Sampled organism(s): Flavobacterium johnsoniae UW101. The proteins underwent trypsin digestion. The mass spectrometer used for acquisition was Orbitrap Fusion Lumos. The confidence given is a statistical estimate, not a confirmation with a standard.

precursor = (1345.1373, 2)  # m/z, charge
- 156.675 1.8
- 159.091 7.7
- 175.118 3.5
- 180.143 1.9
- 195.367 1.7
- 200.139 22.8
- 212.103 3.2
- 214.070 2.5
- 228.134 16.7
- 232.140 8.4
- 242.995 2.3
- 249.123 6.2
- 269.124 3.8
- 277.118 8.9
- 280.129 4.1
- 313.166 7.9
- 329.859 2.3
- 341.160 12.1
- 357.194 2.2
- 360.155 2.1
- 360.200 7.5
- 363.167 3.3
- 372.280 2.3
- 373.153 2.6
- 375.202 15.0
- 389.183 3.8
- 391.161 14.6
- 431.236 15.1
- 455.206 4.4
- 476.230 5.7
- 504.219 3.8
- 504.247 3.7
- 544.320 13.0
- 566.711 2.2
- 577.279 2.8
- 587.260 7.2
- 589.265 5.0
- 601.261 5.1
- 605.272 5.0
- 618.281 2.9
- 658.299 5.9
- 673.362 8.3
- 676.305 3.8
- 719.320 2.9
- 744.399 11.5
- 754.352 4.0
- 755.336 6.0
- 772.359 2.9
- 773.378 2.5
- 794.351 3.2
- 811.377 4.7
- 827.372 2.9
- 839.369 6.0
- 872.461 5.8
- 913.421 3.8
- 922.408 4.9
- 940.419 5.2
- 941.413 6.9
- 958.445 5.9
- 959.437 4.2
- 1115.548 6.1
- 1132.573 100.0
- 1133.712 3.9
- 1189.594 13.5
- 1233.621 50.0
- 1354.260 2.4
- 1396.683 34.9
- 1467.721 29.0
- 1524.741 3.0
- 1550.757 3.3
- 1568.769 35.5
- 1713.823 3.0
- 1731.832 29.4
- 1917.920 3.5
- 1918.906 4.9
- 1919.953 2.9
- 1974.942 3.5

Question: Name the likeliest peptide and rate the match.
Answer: NIFENPGWYTAYTPYQAEIAQGR
Reliability: 0.99

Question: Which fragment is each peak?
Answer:
* 175.118 = y1+
* 232.140 = y2+
* 360.200 = y3+
* 431.236 = y4+
* 544.320 = y5+
* 673.362 = y6+
* 744.399 = y7+
* 872.461 = y8+
* 1132.573 = y10+
* 1233.621 = y11+
* 1396.683 = y12+
* 1467.721 = y13+
* 1568.769 = y14+
* 1731.832 = y15+
* 1917.920 = y16+
* 1974.942 = y17+
* 228.134 = b2+
* 375.202 = b3+
* 504.247 = b4+
* 618.281 = b5+
* 772.359 = b7+
* 958.445 = b8+
* 1115.548 = y10-NH3+
* 1550.757 = y14-H2O+
* 1713.823 = y15-H2O+
* 357.194 = b3-H2O+
* 601.261 = b5-NH3+
* 754.352 = b7-H2O+
* 755.336 = b7-NH3+
* 941.413 = b8-NH3+
* 200.139 = a2+
* 212.103 = int(NP)
* 249.123 = int(FE-CO)
* 269.124 = int(NPG)
* 277.118 = int(FE)
* 341.160 = int(PGW)
* 363.167 = int(YQA)
* 373.153 = int(FEN-H2O)
* 389.183 = int(PYQ)
* 391.161 = int(FEN)
* 455.206 = int(NPGW)
* 589.265 = int(PYQAE)
* 605.272 = int(PGWYT)
* 676.305 = int(PGWYTA)
* 159.091 = imm(W)

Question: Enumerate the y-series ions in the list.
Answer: y1, y2, y3, y4, y5, y6, y7, y8, y10, y11, y12, y13, y14, y15, y16 and y17.

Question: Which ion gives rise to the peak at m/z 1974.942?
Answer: m/z 1974.942 is labelled y17+, which refers to the last 17 residues (GWYTAYTPYQAEIAQGR), charge 1+.

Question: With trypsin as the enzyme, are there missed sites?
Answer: None.